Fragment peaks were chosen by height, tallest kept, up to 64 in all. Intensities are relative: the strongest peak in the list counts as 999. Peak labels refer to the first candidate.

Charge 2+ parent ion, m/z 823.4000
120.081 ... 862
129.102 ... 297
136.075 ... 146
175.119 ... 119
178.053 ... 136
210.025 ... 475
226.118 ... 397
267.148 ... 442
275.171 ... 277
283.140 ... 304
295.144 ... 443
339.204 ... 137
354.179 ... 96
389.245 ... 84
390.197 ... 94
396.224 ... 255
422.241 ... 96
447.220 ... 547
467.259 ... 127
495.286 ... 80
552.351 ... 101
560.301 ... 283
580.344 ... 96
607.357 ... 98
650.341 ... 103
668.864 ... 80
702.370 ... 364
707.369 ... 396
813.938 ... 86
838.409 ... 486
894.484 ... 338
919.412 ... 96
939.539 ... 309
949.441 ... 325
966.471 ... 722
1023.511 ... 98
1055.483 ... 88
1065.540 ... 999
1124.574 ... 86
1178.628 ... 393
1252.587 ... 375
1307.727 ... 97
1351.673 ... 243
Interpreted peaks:
- y1 +R, 175.119
- y3 +TL, 389.245
- y5 +FA, 607.357
- y7 +WT, 894.484
- y8 +E, 1023.511
- y10 +ND, 1252.587
- y11 +V, 1351.673
- b2 +FF, 295.144
- a2, 267.148
- immonium F, 120.081
Putative peptide: FFVNDEWTFATLR 99%
PTMs: none; Molecular formula: C79H108N18O21; Precursor mass error: -5.0 ppm; Explained intensity: 27%; Protein's organism: Caenorhabditis elegans; Observed mass: 1644.785 Da; Order taken from the database: N4-D5, W7-T8, F9-A10, T11-L12
Probably co-isolated: LAGPQLVQMFIGDGAK, 2+, precursor 822.95. Ions: y3 275.171, b4 339.204, y4 390.197, y5 447.220, b5 467.259, y6 560.301, b6 580.344, y7 707.369, y8 838.409, y9 966.471, y10 1065.540, y11 1178.628

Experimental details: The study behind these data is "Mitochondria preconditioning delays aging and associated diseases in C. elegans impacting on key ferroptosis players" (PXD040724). In terms of species, the sample is from Caenorhabditis elegans. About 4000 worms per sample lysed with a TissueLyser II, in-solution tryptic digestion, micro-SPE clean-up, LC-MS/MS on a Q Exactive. Recorded for this sample: material: whole worms; extract: tryptic digest of worm lysate. For digestion, trypsin was used. MS/MS acquired on Q Exactive.